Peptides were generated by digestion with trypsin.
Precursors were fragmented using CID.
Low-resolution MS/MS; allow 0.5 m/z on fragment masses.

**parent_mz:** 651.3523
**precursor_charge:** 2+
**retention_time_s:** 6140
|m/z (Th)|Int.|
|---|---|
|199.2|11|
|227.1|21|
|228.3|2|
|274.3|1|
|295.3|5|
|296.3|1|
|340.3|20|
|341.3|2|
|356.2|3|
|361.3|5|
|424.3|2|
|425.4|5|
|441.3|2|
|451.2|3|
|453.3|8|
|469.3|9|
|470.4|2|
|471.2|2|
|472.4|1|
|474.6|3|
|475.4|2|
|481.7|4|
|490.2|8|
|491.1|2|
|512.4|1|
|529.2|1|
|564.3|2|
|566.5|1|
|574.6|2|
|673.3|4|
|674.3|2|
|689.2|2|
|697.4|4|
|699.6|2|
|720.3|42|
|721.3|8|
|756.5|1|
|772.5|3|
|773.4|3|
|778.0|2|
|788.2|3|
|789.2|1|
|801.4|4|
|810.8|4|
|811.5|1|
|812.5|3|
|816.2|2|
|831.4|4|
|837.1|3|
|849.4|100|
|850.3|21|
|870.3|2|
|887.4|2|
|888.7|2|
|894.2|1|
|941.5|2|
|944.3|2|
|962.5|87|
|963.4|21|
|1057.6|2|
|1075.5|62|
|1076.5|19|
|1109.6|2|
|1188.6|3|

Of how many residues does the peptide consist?
Length: 11 residues.

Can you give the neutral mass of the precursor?
Applying (m/z − 1.00728) × 2 yields 1300.690 Da.

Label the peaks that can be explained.
361.3 y3 +SVR, 490.2 y4 +E, 720.3 y6 +DD, 849.4 y7 +E, 962.5 y8 +L, 481.7 y8^2, 1075.5 y9 +I, 1188.6 y10 +L, 227.1 b2 +IL, 340.3 b3 +I, 453.3 b4 +L, 697.4 b6 +ED, 812.5 b7 +D, 941.5 b8 +E, 831.4 y7-18, 1057.6 y9-18, 564.3 b5-18, 199.2 a2, 491.1 y4 iso1, 721.3 y6 iso1, 850.3 y7 iso1, 963.4 y8 iso1, 1076.5 y9 iso1

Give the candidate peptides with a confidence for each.
ILILEDDESVR
Estimated confidence: secure, 99%

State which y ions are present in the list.
y3, y4, y6, y7, y8, y9 and y10.